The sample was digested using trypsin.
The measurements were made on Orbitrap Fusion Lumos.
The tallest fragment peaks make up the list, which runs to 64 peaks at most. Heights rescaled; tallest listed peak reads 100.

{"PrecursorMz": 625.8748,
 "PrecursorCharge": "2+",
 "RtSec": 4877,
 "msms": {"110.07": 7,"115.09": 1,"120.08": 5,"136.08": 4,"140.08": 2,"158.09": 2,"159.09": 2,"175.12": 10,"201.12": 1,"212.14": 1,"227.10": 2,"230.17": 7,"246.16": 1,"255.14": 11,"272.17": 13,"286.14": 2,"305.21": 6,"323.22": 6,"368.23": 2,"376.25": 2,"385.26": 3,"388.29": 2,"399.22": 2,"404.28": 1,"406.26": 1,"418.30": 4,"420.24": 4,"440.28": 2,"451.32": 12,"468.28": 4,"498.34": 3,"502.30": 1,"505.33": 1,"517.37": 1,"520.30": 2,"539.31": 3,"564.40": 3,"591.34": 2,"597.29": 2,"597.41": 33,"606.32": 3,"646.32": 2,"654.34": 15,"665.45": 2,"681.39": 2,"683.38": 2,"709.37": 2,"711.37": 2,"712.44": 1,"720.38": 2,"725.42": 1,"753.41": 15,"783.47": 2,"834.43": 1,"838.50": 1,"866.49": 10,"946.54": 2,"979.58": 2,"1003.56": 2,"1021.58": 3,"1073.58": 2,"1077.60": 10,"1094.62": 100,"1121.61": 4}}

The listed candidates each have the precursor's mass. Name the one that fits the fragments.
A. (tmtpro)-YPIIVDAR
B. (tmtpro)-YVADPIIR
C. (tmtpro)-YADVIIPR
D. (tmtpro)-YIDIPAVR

(C)
For the b and y ions, the match counts are 4 for A, 5 for B, 13 for C and 3 for D.

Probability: 99%
Explained peaks: 175.12 = y1, 272.17 = y2, 385.26 = y3, 498.34 = y4, 597.41 = y5, 712.44 = y6, 783.47 = y7, 468.28 = b1, 539.31 = b2, 654.34 = b3, 753.41 = b4, 866.49 = b5, 979.58 = b6, 158.09 = y1-NH3, 255.14 = y2-NH3, 368.23 = y3-NH3, 440.28 = a1, 725.42 = a4, 838.50 = a5, 286.14 = internal ADV, 399.22 = internal ADVI, 136.08 = imm Y, 305.21 = cleaved tag